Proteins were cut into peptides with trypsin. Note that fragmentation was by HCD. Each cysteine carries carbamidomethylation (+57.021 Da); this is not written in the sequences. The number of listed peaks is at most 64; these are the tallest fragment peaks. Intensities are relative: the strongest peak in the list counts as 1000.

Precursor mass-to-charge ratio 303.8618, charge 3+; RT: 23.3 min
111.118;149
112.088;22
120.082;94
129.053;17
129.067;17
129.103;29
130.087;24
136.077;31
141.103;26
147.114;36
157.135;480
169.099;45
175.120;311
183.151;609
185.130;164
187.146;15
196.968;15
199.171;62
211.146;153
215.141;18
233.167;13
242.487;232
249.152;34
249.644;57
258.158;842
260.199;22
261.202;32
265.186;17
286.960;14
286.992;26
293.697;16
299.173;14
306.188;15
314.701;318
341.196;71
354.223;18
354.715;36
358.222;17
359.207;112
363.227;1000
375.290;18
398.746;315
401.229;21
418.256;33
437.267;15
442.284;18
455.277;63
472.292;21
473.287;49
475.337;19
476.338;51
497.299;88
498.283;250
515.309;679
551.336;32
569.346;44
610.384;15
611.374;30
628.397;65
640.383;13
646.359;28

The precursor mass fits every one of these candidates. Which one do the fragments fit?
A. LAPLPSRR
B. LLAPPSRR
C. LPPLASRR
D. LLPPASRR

Final answer: A, LAPLPSRR. b and y ions matched to peaks: 9 for A, 5 for B, 4 for C and 3 for D.

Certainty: very high
What each peak is:
m/z 112.088: immonium R-NH3
m/z 141.103: int. AP-CO
m/z 157.135: a2
m/z 169.099: int. AP
m/z 175.120: y1
m/z 183.151: int. PL-CO
m/z 185.130: b2
m/z 211.146: int. PL
m/z 242.487: y6+++
m/z 249.152: y4-H2O++
m/z 249.644: y4-NH3++
m/z 258.158: y4++
m/z 306.188: y5-NH3++
m/z 314.701: y5++
m/z 341.196: int. PSR
m/z 354.223: y6-H2O++
m/z 354.715: y6-NH3++
m/z 363.227: y6++
m/z 398.746: y7++
m/z 401.229: y3-NH3
m/z 418.256: y3
m/z 497.299: y4-H2O
m/z 498.283: y4-NH3
m/z 515.309: y4
m/z 551.336: int. PLPSR
m/z 610.384: y5-H2O
m/z 628.397: y5